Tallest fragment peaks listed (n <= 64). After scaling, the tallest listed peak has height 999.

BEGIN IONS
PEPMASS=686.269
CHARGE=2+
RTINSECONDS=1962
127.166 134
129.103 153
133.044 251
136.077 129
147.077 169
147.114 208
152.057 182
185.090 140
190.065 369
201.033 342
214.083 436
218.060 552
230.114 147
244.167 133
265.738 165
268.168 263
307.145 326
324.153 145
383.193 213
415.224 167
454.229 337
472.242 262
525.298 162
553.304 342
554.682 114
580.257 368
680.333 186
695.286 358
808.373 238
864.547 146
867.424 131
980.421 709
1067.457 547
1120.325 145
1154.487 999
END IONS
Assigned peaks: 147.114 y1 | 307.145 y2 | 580.257 y4 | 695.286 y5 | 808.373 y6 | 980.421 y8 | 1067.457 y9 | 1154.487 y10 | 218.060 b2 | 129.103 y1-18 | 190.065 a2 | 133.044 imm. C(cam)
Candidate sequences: {"GC(+57.02)SSGDLDC(+57.02)LC(+57.02)K": "secure, 99%"}
Monoisotopic mass: 1370.5265 Da
Matched intensity: 53%
Bond coverage: 8 of 11
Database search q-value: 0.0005
From protein: DNA, SC103 (AO090103000384, Q2TY56)
Location: 43-54
Neutral mass: 1370.523 Da
Specificity: one end was not made by the enzyme
Residues whose order the peaks leave open: G1-C2, G5-D6, C9-L10

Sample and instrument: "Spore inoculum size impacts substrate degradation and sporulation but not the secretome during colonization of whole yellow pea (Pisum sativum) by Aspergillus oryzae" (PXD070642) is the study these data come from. Species listed for the study: Lathyrus oleraceus and Aspergillus oryzae RIB40. Experimental condition: material: aqueous extract of colonized pea; time: 7 days; medium: whole yellow pea (solid-state fermentation). The proteins underwent trypsin digestion. MS/MS acquired on Orbitrap Exploris 480.